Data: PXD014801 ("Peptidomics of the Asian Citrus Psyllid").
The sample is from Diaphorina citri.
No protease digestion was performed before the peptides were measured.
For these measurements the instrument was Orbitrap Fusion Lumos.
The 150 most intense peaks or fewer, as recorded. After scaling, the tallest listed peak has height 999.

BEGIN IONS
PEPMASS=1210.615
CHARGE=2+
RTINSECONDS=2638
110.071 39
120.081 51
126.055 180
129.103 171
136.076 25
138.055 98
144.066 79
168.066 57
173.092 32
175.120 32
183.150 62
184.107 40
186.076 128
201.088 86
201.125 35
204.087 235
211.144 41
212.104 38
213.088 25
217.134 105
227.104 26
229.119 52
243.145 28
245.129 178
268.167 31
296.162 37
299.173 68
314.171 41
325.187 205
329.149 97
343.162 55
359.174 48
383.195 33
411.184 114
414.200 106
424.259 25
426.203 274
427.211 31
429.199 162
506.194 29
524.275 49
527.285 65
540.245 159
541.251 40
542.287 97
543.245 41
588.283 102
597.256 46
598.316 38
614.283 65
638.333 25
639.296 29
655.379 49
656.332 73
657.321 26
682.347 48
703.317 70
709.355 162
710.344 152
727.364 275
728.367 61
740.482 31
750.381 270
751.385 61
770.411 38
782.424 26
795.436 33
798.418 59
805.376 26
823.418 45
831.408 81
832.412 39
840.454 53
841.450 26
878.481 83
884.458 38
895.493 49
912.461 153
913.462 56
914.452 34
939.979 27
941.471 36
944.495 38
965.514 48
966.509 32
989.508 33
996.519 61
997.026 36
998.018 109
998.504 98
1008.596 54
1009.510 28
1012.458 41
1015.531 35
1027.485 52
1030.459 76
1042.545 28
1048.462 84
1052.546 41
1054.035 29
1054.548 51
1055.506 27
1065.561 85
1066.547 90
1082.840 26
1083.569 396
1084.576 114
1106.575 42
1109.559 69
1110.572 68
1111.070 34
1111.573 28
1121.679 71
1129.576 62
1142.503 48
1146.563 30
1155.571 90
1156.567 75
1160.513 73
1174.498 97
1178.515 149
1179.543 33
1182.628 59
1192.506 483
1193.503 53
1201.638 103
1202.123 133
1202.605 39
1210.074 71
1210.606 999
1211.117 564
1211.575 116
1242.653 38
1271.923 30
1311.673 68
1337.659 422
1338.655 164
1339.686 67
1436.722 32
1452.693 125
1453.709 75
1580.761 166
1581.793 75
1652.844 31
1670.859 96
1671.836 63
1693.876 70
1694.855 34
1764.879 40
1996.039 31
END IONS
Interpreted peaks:
329.149  y2
426.203  y3
540.245  y4
750.381  y6
878.481  y7
965.514  y8
1052.546  y9
1109.559  y10
1337.659  y12
1452.693  y13
1580.761  y14
1693.876  y15
1764.879  y16
939.979  y17++
996.519  y18++
1054.035  y19++
201.088  b2
314.171  b3
429.199  b4
542.287  b5
656.332  b6
727.364  b7
840.454  b8
1083.569  b10
1311.673  b12
1670.859  b16
884.458  b17++
998.018  b19++
296.162  b3-H2O
411.184  b4-H2O
524.275  b5-H2O
639.296  b6-NH3
709.355  b7-H2O
710.344  b7-NH3
823.418  b8-NH3
1065.561  b10-H2O
1066.547  b10-NH3
1652.844  b16-H2O
989.508  b19-NH3++
173.092  a2
1202.123  parent-NH3++
183.150  int. PI-CO
184.107  int. NP-CO
201.125  int. ID-CO
211.144  int. PI
212.104  int. NP
213.088  int. DP
217.134  int. PF-CO
229.119  int. ID
245.129  int. PF
299.173  int. LNA
325.187  int. PIN
343.162  int. DLN
359.174  int. NPF
414.200  int. DLNA
588.283  int. PMGSSK
120.081  imm F
136.076  imm Y
541.251  y4 isotope
728.367  b7 isotope
751.385  y6 isotope
841.450  b8 isotope
966.509  y8 isotope
997.026  y18++ isotope
1084.576  b10 isotope
1110.572  y10 isotope
1111.573  y10 2nd isotope
1338.655  y12 isotope
1453.709  y13 isotope
Best match: EAIDLNAIKDPMGSSKPINPFY (confidence 99%)
Chemical formula: C109H170N26O34S | Calculated monoisotopic mass: 2419.2093 Da | Bonds covered: 18 of 21 | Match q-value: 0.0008 | From protein: Allergen Cr-PI (LOC103514781, A0A1S4EI64) | Order not shown by the fragments: E1-A2, P11-M12, F21-Y22